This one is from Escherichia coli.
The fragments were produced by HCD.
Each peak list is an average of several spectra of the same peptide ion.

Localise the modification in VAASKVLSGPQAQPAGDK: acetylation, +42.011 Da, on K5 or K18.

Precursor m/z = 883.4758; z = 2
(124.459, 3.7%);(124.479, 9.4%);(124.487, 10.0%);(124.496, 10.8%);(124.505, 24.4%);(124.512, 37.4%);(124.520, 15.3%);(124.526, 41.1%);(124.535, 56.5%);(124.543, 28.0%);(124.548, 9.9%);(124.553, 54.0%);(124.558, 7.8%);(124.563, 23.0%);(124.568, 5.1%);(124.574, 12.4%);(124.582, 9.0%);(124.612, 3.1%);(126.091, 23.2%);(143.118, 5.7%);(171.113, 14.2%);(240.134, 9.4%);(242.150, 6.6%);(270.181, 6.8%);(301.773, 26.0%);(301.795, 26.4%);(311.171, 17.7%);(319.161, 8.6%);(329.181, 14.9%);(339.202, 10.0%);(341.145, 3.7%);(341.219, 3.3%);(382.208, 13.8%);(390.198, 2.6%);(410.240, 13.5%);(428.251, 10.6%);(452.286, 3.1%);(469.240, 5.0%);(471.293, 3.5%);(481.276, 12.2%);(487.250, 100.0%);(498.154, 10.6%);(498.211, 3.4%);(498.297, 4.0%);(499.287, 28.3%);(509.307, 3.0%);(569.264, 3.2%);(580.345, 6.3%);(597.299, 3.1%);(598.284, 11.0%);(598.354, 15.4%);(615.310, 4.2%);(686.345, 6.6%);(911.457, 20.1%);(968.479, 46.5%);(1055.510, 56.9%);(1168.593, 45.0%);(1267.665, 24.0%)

The ion evidence from y(5) at 487.250, y(10) at 968.479 and y(11) at 1055.510 matches a modified K5 and not a modification on K18. The modified site is K5, giving VAASK[Acetyl]VLSGPQAQPAGDK.

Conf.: very strong, 99%
Fragment matches:
  319.161 y(3)
  390.198 y(4)
  487.250 y(5)
  615.310 y(6)
  686.345 y(7)
  911.457 y(9)
  968.479 y(10)
  1055.510 y(11)
  1168.593 y(12)
  1267.665 y(13)
  171.113 b(2)
  242.150 b(3)
  329.181 b(4)
  499.287 b(5)
  598.354 b(6)
  428.251 b(9)++
  469.240 y(5)-H2O
  597.299 y(6)-H2O
  598.284 y(6)-NH3
  311.171 b(4)-H2O
  481.276 b(5)-H2O
  580.345 b(6)-H2O
  143.118 a(2)
  471.293 a(5)
  270.181 K[Acetyl]V internal
  341.145 PAGD internal
  126.091 immonium K(ac)-NH3